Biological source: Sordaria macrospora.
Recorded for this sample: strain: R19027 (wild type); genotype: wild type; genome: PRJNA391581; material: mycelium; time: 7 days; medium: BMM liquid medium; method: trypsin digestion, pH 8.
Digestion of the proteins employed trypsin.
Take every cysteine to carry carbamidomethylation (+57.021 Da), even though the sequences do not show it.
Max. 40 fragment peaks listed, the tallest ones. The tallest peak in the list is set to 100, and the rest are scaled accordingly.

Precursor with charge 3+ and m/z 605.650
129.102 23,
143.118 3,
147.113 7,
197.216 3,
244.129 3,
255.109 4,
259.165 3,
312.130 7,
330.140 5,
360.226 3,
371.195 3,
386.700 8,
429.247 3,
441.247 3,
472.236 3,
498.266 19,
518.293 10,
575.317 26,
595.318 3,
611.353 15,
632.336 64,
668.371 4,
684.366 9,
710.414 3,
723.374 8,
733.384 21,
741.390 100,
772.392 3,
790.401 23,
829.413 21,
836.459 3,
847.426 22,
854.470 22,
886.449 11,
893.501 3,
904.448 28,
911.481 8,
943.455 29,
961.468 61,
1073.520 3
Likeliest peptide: SGVKGPSAGLGGGGTGGGTNVK - 99%
Elemental formula: C74H127N25O28; Explained intensity: 85%; Backbone bonds with an ion: 14 of 21; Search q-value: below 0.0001; From protein: Uncharacterized protein (SMACR_02376, A0A8S8ZSM3); Protein positions: 253-274; Order not shown by the fragments: S1-V3, K4-G5, P6-A8, G18-T19, N20-V21
Peak labels: 129.102 is y1-H2O, 147.113 is y1, 244.129 is b3, 330.140 is GGTN internal, 360.226 is y3, 371.195 is b9²⁺, 386.700 is y9-H2O²⁺, 429.247 is b5, 472.236 is y12-H2O²⁺, 518.293 is y5, 575.317 is y6, 595.318 is b7-H2O, 632.336 is y7, 684.366 is b8, 723.374 is b9-H2O, 733.384 is y8, 741.390 is b9, 772.392 is y9-H2O, 790.401 is y9, 829.413 is y10-H2O, 836.459 is b10-H2O, 847.426 is y10, 854.470 is b10, 904.448 is y11, 943.455 is y12-H2O, 961.468 is y12